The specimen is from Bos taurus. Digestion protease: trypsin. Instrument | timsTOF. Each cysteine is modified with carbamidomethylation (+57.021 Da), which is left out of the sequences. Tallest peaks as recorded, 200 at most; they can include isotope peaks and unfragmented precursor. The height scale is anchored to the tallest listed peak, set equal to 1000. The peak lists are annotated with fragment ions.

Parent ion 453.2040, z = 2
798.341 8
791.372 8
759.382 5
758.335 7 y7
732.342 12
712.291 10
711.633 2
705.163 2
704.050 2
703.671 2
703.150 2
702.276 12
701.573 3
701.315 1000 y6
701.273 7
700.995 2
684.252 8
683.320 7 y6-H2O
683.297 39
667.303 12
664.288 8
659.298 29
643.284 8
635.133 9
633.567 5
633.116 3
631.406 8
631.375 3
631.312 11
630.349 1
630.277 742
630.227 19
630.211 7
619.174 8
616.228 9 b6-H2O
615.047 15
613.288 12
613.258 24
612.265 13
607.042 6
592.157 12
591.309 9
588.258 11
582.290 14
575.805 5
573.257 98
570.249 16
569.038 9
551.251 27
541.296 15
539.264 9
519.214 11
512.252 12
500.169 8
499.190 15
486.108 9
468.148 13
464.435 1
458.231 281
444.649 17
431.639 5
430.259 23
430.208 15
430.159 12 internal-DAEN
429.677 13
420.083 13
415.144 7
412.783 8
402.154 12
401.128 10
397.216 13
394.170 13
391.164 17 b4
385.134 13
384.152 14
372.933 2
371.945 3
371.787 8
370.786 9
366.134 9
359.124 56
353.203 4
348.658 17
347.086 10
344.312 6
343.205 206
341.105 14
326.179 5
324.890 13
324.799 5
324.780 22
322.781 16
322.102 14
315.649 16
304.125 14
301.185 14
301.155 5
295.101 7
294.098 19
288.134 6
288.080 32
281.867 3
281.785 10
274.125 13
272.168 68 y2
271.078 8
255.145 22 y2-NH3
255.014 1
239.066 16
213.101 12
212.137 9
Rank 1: FGDAENPR
Estimated probability: 0.60
Alternative assignments: FGADENPR 0.10; another sequence or form 0.30
These differ by one swap of neighbours.
Measured neutral mass: 904.393 Da